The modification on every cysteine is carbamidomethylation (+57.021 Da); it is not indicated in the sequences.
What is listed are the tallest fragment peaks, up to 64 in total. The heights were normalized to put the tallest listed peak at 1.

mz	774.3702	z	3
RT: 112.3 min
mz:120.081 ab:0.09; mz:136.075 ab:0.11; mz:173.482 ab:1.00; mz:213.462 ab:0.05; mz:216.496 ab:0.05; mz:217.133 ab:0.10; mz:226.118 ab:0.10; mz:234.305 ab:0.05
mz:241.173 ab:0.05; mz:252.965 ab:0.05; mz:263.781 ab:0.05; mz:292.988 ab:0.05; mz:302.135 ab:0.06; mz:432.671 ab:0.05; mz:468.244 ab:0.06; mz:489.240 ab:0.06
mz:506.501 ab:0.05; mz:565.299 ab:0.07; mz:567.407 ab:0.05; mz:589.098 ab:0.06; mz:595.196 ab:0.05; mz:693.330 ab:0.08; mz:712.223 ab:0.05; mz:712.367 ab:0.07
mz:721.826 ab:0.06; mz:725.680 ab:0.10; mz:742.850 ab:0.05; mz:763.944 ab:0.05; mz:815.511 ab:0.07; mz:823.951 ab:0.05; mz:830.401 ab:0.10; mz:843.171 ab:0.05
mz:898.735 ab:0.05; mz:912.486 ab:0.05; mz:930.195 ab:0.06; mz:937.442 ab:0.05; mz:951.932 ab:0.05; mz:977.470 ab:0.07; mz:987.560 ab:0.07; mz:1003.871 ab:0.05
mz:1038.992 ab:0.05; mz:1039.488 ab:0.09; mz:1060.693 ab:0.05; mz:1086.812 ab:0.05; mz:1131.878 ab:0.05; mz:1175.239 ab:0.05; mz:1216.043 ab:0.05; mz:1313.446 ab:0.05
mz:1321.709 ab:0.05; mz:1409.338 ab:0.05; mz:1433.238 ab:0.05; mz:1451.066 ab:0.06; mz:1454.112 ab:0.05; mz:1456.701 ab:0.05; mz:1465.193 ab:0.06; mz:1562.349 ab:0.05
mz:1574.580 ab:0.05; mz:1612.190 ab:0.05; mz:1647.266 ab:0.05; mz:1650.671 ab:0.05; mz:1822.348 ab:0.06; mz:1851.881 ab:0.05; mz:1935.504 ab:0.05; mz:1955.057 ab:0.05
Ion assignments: y6 at 830.401, y7 +F at 977.470, y7++ at 489.240, y14 at 1851.881, y16++ +PQ at 1038.992, b6 at 712.367, a2 at 217.133, F immonium at 120.081, Y immonium at 136.075, y16++ isotope at 1039.488
Leading candidate: FPPQLEPAWDYFYDNYKK (prob. 90%)
Modified residues: none | Protein match: Glycerol-3-phosphate acyltransferase, chloroplastic (CHLRE_02g143000v5, A0A2K3E3Z9) | Taxon: Chlamydomonas reinhardtii

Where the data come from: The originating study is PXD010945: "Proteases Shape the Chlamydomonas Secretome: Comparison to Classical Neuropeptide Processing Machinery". Taxonomy: Chlamydomonas reinhardtii. Recorded for this sample: material: soluble secretome of mating gametes; extract: SDS-PAGE gel slice, tryptic digest. Digestion enzyme: trypsin. These are HCD spectra acquired on Orbitrap Fusion.